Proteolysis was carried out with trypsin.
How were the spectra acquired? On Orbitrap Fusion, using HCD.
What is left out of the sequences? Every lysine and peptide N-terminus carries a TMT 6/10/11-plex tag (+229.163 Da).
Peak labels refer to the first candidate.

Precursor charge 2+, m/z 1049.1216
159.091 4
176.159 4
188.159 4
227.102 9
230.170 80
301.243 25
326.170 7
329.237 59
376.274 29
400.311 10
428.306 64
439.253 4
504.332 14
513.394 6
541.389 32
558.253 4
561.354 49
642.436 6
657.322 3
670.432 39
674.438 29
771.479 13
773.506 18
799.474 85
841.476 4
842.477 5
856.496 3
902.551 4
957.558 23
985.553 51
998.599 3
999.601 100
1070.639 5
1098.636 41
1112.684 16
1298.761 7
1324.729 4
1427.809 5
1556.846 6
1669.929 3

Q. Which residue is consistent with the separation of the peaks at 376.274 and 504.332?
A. Observed 128.058, residue mass 128.059, matched to glutamine (Q).

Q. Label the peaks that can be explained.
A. Imm-W = 159.091; int(PE) = 227.102; tag ion = 230.170; a1+ = 301.243; int(PEV) = 326.170; b1+ = 329.237; y1+ = 376.274; a2+ = 400.311; b2+ = 428.306; int(LPEV) = 439.253; y2+ = 504.332; a3+ = 513.394; b3+ = 541.389; int(IEEW) = 558.253; y3+ = 561.354; a4+ = 642.436; b4+ = 670.432; y4+ = 674.438; a5+ = 771.479; y5+ = 773.506; b5+ = 799.474; y6+ = 902.551; a6+ = 957.558; b6+ = 985.553; y7+ = 999.601; a7+ = 1070.639; b7+ = 1098.636; y8+ = 1112.684; y9+ = 1298.761; b9+ = 1324.729; y10+ = 1427.809; y11+ = 1556.846; y12+ = 1669.929

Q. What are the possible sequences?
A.
1. VVIEEWLPEVLGQK: 99%

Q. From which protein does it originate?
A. GH11385p (Irc, Q9VEP8), residues 418 to 431.

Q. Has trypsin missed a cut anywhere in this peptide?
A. None were missed.

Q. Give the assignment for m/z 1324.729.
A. You are looking at b9+ at m/z 1324.729, which corresponds to the first 9 residues (VVIEEWLPE), charge 1+.